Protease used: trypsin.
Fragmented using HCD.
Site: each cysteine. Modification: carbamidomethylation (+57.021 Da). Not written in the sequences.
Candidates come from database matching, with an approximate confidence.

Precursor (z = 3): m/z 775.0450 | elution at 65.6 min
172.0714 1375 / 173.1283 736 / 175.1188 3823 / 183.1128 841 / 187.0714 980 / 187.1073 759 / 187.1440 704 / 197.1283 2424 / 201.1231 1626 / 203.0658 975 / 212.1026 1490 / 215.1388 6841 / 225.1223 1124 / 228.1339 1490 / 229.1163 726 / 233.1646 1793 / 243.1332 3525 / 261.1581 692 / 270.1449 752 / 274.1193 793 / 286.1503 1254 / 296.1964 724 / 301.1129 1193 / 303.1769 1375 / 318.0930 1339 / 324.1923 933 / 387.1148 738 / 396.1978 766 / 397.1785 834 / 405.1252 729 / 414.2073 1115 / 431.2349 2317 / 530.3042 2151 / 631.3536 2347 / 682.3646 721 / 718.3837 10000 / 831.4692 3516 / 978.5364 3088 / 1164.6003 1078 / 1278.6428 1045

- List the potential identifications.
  {"ELVSDDSWLNGEFISTVQQR": "confident"}

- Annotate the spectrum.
  175.1188 -> y1, 303.1769 -> y2, 431.2349 -> y3, 530.3042 -> y4, 631.3536 -> y5, 718.3837 -> y6, 831.4692 -> y7, 978.5364 -> y8, 1164.6003 -> y10, 1278.6428 -> y11, 243.1332 -> b2, 286.1503 -> y2-17, 414.2073 -> y3-17, 225.1223 -> b2-18, 324.1923 -> b3-18, 215.1388 -> a2, 172.0714 -> internal-NG, 173.1283 -> internal-IS-28, 183.1128 -> internal-IS-18, 187.0714 -> internal-GE, 187.1073 -> internal-VS, 201.1231 -> internal-IS, 203.0658 -> internal-SD, 228.1339 -> internal-LN, 233.1646 -> internal-FI-28, 261.1581 -> internal-FI, 274.1193 -> internal-SW, 301.1129 -> internal-NGE, 318.0930 -> internal-SDD, 405.1252 -> internal-SDDS

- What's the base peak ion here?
  The peak at m/z 718.3837 is y6: the last 6 residues (STVQQR), charge 1+.